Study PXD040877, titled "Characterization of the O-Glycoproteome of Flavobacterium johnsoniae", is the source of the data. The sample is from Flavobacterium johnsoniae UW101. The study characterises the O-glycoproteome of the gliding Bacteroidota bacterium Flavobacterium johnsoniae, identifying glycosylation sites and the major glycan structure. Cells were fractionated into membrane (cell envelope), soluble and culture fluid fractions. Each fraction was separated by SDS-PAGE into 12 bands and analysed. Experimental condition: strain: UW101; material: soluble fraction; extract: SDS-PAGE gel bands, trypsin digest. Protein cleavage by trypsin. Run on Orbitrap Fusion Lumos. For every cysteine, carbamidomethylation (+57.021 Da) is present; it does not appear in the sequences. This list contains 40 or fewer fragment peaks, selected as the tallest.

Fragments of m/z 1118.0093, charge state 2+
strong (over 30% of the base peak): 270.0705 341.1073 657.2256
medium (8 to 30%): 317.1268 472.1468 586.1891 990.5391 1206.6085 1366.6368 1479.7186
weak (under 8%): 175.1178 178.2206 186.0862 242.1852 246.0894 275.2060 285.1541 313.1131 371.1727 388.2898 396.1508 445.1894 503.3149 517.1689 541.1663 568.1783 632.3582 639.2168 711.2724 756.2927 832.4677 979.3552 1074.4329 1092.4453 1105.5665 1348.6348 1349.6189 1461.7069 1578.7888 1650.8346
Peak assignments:
* 275.2060 = y2 +KK
* 388.2898 = y3 +L
* 503.3149 = y4 +D
* 632.3582 = y5 +E
* 832.4677 = y7 +SI
* 990.5391 = y9 +GT
* 1105.5665 = y10 +D
* 1206.6085 = y11 +T
* 1366.6368 = y12 +C
* 1479.7186 = y13 +I
* 1578.7888 = y14 +V
* 270.0705 = b3 +DN[-17.0265]G
* 341.1073 = b4 +A
* 472.1468 = b5 +M
* 586.1891 = b6 +N
* 657.2256 = b7 +A
* 756.2927 = b8 +V
* 1348.6348 = y12-H2O
* 1349.6189 = y12-NH3
* 1461.7069 = y13-H2O
* 568.1783 = b6-H2O
* 639.2168 = b7-H2O
* 313.1131 = a4
* 186.0862 = internal NA
* 242.1852 = internal LK
* 246.0894 = internal MN
* 285.1541 = internal NAV
* 317.1268 = internal AMN
* 445.1894 = internal SIED
Candidate: DN[-17.0265]GAMNAVICTDGTSIEDLKK 0.70